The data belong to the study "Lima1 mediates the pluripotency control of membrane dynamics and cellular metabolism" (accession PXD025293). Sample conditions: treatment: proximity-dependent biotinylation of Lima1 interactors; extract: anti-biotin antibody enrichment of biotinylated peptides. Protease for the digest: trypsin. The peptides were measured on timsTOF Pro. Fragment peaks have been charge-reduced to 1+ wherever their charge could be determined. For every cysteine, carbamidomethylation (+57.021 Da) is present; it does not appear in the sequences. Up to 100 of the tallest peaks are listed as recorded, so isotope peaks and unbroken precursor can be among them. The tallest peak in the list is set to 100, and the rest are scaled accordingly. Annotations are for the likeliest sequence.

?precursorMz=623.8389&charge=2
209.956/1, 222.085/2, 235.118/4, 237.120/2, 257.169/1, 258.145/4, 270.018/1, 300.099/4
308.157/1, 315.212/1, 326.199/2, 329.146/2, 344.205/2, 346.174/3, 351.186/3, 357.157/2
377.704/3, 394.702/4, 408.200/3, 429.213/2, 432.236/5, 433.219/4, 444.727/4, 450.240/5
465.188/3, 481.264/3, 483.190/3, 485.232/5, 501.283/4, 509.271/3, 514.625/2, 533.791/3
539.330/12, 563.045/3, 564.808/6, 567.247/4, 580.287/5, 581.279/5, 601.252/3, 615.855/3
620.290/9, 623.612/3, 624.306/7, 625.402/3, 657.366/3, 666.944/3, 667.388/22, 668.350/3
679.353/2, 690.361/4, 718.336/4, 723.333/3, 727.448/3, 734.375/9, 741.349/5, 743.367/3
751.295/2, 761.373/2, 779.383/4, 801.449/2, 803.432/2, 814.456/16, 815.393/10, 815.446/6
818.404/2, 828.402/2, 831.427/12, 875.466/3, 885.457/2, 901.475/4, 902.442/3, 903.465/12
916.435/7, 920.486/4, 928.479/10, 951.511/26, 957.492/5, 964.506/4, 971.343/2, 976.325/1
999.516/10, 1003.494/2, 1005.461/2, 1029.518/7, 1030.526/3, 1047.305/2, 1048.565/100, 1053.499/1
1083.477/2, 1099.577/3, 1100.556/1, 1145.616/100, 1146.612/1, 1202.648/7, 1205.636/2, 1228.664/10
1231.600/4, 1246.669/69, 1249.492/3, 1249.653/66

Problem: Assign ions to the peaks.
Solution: 539.33 (y5) | 667.39 (y6) | 814.46 (y7) | 951.51 (y8) | 1048.57 (y9) | 1145.62 (y10) | 433.22 (b4) | 580.29 (b5) | 779.38 (b7) | 916.44 (b8) | 1029.52 (b9) | 1100.56 (b10) | 761.37 (b7-H2O) | 1246.67 (parent) | 235.12 (internal PH) | 581.28 (internal PHFQA) | 718.34 (internal PHFQAH) | 1030.53 (b9 13C) | 1146.61 (y10 13C)

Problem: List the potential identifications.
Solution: TPPHFQAHLAK
Confidence: 0.99

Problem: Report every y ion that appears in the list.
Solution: y5, y6, y7, y8, y9 and y10.

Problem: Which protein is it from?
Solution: Kinesin-like protein KIF15 (Kif15, Q6P9L6), residues 1144 to 1154.

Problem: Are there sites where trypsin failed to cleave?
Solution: None present.

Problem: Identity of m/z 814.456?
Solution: At m/z 814.456: y7, corresponding to the last 7 residues (FQAHLAK), charge 1+.